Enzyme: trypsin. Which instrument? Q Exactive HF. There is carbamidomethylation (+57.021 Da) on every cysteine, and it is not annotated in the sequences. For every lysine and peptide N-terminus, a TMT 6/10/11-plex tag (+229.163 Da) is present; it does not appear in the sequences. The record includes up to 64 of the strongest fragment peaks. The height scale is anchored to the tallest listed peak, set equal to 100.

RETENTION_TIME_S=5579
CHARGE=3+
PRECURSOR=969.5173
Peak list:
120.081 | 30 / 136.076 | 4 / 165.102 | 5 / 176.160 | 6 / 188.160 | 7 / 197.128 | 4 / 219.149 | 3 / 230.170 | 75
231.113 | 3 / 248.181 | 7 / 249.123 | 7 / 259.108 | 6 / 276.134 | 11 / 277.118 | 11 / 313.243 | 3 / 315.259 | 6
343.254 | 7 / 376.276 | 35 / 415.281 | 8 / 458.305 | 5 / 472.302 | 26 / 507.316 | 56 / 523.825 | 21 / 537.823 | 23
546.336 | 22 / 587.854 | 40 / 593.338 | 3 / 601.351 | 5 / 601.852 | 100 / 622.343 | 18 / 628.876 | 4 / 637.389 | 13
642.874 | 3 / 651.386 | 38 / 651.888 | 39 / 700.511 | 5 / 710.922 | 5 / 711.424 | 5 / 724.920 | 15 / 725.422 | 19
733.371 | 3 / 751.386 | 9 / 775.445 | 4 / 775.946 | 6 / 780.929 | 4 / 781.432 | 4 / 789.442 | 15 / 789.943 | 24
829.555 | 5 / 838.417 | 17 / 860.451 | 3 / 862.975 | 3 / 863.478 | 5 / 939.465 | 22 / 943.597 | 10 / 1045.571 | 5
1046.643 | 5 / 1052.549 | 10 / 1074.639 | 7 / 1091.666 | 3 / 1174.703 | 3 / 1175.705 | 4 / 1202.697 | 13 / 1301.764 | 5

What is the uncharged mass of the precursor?
First m/z − 1.00728, then × 3: 2905.530 Da.

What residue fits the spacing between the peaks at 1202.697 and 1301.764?
That is a gap of 99.067, so it matches valine (V) (residue mass 99.068).

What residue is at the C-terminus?
Residue: lysine (K).

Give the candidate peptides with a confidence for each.
- IKENMQVFEFQLSSEDM[Oxidation]K | firm

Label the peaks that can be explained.
  120.081 imm. F
  230.170 tag ion
  249.123 int FE-CO
  259.108 int FE-H2O
  276.134 int FQ
  277.118 int FE
  315.259 a1
  343.254 b1
  376.276 y1
  415.281 b3^2
  472.302 b4^2
  537.823 b5^2
  593.338 b6-NH3^2
  601.351 int KEN
  601.852 b6^2
  642.874 b7-NH3^2
  651.386 b7^2
  651.888 b7^2 13C
  700.511 b2
  724.920 b8^2
  725.422 b8^2 13C
  780.929 b9-NH3^2
  781.432 b9-NH3^2 13C
  789.442 b9^2
  789.943 b9^2 13C
  829.555 b3
  862.975 b10^2
  863.478 b10^2 13C
  943.597 b4
  1046.643 a5
  1074.639 b5
  1174.703 a6
  1202.697 b6
  1301.764 b7

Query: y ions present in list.
y1.